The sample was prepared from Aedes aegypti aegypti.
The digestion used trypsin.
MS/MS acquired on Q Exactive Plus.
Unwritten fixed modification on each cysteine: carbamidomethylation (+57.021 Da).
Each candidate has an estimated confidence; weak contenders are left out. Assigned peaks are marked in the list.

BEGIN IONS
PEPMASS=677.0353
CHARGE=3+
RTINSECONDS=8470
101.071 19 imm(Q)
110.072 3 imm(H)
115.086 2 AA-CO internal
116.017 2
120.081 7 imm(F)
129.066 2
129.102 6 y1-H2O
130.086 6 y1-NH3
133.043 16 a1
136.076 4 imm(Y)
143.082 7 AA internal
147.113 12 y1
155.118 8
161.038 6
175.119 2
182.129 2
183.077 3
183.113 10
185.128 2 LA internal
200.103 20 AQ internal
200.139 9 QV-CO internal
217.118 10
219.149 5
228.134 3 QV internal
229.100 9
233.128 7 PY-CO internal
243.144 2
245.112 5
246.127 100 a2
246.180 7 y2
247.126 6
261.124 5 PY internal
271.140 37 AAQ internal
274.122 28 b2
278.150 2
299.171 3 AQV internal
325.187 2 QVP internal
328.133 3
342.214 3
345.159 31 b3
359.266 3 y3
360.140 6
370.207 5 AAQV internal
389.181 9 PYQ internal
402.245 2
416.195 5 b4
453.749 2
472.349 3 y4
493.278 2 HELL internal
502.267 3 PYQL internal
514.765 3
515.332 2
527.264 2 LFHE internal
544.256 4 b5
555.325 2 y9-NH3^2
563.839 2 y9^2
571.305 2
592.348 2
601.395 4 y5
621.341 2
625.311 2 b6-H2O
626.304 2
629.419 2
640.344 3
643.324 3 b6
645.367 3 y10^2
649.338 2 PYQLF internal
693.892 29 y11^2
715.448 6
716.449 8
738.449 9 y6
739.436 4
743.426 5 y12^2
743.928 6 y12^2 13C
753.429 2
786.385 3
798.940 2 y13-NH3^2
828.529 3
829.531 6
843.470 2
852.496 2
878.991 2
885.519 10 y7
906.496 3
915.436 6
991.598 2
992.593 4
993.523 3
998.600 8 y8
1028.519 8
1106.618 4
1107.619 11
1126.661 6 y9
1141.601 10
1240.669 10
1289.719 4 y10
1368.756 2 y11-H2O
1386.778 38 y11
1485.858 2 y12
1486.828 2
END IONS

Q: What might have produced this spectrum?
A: CLAAQVPYQLFHELLVK
Probability: 99%

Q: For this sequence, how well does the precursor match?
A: The computed m/z is 677.0362; the error is therefore -1.3 ppm.

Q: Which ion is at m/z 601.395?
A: Peak m/z 601.395 -> y5: the last 5 residues (ELLVK), charge 1+.